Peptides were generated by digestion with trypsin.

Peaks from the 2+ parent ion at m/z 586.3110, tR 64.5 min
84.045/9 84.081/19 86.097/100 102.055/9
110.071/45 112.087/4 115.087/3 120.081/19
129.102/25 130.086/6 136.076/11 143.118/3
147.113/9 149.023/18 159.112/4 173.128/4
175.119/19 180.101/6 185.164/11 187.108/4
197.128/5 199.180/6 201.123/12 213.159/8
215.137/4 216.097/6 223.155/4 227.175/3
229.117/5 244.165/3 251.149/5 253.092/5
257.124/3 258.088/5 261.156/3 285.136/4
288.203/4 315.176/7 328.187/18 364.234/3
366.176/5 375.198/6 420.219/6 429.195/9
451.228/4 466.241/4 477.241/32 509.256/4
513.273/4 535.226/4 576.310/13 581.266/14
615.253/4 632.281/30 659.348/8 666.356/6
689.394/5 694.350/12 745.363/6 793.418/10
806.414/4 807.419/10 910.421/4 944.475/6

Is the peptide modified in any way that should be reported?
Yes, the peptide is modified: carbamidomethylation on C7.

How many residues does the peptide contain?
10 residues in total.

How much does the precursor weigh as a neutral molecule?
In daltons, 1170.607, from (m/z − 1.00728) × 2.

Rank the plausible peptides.
- VDIVIPC[+57.0215]NNK, high

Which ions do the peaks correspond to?
* 84.081 = immonium K-NH3
* 86.097 = immonium L/I
* 129.102 = y_1-H2O
* 130.086 = y_1-NH3
* 147.113 = y_1
* 187.108 = a_2
* 261.156 = y_2
* 328.187 = b_3
* 375.198 = y_3
* 535.226 = y_4
* 615.253 = y_5-NH3
* 632.281 = y_5
* 745.363 = y_6

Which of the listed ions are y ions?
y1, y2, y3, y4, y5 and y6.